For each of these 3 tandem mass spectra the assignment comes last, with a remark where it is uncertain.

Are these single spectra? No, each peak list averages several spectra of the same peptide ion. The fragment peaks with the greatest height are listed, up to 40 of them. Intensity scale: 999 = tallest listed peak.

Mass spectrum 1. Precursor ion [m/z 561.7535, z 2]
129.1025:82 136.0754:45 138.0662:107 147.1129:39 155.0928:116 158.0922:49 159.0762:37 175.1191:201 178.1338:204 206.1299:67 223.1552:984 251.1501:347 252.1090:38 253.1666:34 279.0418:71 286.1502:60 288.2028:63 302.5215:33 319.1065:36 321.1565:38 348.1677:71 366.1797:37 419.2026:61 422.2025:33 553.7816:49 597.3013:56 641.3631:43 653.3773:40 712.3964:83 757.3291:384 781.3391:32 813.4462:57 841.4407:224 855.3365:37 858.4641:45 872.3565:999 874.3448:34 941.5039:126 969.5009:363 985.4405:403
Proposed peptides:
- HIDC[Carbamidomethyl]SATYR: 99%
Chemical formula: C46H71N15O16S; Protein: Peptidase B (pepB, P37095); Organism: Escherichia coli
Interpreted peaks: 136.0754: immonium Y, 158.0922: y1-NH3, 159.0762: SA internal, 175.1191: y1, 223.1552: a2, 251.1501: b2, 319.1065: C[Carbamidomethyl]SA internal, 321.1565: y2-NH3, 348.1677: b3-H2O, 366.1797: b3, 422.2025: y3-NH3, 597.3013: y5, 757.3291: y6, 855.3365: y7-NH3, 872.3565: y7, 985.4405: y8

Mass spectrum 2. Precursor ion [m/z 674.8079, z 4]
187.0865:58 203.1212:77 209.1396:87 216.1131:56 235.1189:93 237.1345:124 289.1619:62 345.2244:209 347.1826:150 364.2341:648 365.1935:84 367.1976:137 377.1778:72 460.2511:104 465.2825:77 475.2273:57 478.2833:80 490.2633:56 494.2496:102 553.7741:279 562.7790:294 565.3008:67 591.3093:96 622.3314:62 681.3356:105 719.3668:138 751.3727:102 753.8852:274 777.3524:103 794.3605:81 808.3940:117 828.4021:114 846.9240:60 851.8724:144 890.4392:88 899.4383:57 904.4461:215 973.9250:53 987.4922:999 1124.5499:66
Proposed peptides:
- HVQLSGEGWDADRC[Carbamidomethyl]WAFWQGYK: 99%
Chemical formula: C123H166N34O34S; Protein: Peptidase B (pepB, P37095); Organism: Escherichia coli
Interpreted peaks: 209.1396: a2, 237.1345: b2, 347.1826: b3-H2O, 365.1935: b3, 367.1976: y3, 622.3314: b6, 681.3356: y5, 751.3727: b7, 777.3524: b19³⁺, 794.3605: y12²⁺, 808.3940: b8, 828.4021: y6, 851.8724: y13²⁺, 899.4383: y7

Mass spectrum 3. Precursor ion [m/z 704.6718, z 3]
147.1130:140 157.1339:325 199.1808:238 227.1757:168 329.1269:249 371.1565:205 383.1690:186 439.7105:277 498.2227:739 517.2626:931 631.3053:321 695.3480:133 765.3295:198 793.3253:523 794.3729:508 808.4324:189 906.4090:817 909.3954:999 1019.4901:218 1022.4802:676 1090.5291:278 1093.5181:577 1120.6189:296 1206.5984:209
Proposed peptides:
- GSERS[Phospho]PVLLALDYNPTGDK: 80%
- GS[Phospho]ERSPVLLALDYNPTGDK: 15%
The fragments leave the site open.
Protein: Peptidase B (pepB, P37095); Organism: Escherichia coli
Interpreted peaks for the leading candidate: 147.1130: y1, 199.1808: LL-CO internal, 227.1757: LL internal, 371.1565: PTGD internal, 517.2626: y5, 631.3053: y6, 695.3480: b7-H3PO4, 765.3295: a7, 793.3253: b7, 794.3729: y7, 808.4324: b8-H3PO4, 906.4090: b8, 909.3954: y8, 1019.4901: b9, 1022.4802: y9, 1090.5291: b10, 1093.5181: y10, 1206.5984: y11

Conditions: organism=Escherichia coli. Fragmentation = HCD.